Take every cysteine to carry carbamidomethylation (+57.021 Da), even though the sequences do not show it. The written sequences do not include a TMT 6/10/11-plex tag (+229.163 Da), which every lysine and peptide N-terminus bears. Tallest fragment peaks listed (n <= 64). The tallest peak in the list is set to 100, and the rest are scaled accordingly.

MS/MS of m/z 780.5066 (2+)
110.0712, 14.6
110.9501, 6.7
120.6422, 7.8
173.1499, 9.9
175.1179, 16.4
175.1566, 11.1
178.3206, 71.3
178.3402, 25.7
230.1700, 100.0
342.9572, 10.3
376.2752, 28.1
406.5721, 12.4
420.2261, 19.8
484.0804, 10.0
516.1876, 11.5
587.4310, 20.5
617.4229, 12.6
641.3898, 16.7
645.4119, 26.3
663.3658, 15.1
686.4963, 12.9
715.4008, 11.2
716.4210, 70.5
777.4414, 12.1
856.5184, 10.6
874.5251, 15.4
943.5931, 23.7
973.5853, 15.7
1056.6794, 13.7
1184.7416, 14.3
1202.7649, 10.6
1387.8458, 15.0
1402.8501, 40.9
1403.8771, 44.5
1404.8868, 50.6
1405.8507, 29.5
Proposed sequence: KVQELQK
Confidence: 95%
Lower-ranked matches: none in contention
Intensity explained: 32%; From protein: Exocyst complex component 5 (EXOC5, O00471)
Labelled peaks:
  376.28 y1
  617.42 y3
  874.53 y5
  973.59 y6
  587.43 b1
  686.50 b2
  943.59 b4
  1056.68 b5
  1184.74 b6
  856.52 y5-H2O
  230.17 cleaved tag

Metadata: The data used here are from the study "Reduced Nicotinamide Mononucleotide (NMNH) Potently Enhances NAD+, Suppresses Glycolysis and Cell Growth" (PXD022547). Sample origin: Homo sapiens. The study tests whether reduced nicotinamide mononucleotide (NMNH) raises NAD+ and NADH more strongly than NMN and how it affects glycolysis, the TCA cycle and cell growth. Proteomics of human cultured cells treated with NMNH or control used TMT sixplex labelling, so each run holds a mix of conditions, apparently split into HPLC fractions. Sample conditions: material: cultured cells. The proteins underwent trypsin digestion. Fragmentation was carried out by HCD, with Orbitrap Fusion Lumos as the instrument.